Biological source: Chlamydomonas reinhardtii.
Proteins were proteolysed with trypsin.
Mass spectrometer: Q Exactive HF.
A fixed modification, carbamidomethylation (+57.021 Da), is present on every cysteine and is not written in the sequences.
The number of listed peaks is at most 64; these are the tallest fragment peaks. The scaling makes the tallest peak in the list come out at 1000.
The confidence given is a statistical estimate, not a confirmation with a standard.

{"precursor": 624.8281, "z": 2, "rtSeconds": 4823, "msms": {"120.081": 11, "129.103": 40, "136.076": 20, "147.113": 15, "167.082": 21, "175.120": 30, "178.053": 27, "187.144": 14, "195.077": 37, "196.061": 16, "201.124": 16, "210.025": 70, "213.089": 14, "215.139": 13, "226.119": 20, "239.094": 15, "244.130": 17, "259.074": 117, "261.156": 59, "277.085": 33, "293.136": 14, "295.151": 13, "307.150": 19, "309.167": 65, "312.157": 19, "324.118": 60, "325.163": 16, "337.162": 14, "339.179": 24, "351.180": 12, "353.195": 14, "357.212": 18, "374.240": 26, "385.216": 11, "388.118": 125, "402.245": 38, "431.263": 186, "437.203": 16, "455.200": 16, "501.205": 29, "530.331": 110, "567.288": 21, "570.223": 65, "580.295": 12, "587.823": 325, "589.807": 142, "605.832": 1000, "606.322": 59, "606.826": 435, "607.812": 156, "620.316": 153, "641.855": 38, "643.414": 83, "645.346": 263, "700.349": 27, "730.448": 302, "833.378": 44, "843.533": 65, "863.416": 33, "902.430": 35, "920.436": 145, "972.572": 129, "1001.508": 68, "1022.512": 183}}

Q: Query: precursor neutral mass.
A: Applying (m/z − 1.00728) × 2 yields 1247.642 Da.

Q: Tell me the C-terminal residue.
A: Residue: lysine (K).

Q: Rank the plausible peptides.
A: EM[+15.9949]ELSLVGLNK (confident, 99%)

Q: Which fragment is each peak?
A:
y1-H2O+ 129.103
y1+ 147.113
b2-CH4SO+ 213.089
y2-NH3+ 244.130
b2-H2O+ 259.074
y2+ 261.156
b2+ 277.085
y3-NH3+ 357.212
y3+ 374.240
b3-H2O+ 388.118
y4+ 431.263
b4-H2O+ 501.205
y5+ 530.331
y6+ 643.414
y7+ 730.448
y8+ 843.533
y9+ 972.572

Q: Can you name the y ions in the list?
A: y1, y2, y3, y4, y5, y6, y7, y8 and y9.

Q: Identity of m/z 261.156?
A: m/z 261.156 = y2+; the last 2 residues (NK), charge 1+.

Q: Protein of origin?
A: Uncharacterized protein (CHLRE_17g708250v5, A8IR89), residues 26 to 36.